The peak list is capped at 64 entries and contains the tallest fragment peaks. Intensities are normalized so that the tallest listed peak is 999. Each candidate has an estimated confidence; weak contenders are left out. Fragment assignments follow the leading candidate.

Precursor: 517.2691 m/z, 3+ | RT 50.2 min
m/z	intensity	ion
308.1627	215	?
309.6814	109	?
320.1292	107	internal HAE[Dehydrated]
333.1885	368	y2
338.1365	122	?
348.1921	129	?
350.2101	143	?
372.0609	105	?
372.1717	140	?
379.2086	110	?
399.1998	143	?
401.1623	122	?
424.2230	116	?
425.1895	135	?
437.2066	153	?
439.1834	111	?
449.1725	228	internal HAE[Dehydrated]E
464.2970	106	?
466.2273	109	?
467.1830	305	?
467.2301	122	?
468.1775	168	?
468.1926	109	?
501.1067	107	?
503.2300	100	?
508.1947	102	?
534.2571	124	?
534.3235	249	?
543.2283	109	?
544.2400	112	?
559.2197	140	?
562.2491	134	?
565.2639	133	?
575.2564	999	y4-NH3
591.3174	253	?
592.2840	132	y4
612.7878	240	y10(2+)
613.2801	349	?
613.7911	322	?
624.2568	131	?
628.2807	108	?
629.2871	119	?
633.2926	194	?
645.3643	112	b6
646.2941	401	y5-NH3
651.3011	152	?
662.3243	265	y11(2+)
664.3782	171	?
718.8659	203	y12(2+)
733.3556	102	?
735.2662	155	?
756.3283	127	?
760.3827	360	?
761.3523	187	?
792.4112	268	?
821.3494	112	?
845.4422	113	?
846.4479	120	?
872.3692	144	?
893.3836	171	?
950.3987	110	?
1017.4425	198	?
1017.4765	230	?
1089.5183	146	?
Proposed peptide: LIVHAE[Dehydrated]ELAQMWK
Posterior probability: 60%
Not ruled out: LIVHAEE[Dehydrated]LAQMWK (15%)
These differ only in where the modification sits.
Measured neutral mass: 1548.785 Da

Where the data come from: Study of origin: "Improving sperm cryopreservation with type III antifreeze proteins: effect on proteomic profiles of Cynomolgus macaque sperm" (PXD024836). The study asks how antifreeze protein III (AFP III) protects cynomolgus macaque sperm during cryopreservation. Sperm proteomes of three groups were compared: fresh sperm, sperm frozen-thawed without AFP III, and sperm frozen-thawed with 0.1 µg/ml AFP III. Experimental condition: organism: Macaca fascicularis; material: sperm. Proteolysis: trypsin. The experiment used timsTOF Pro as its mass spectrometer.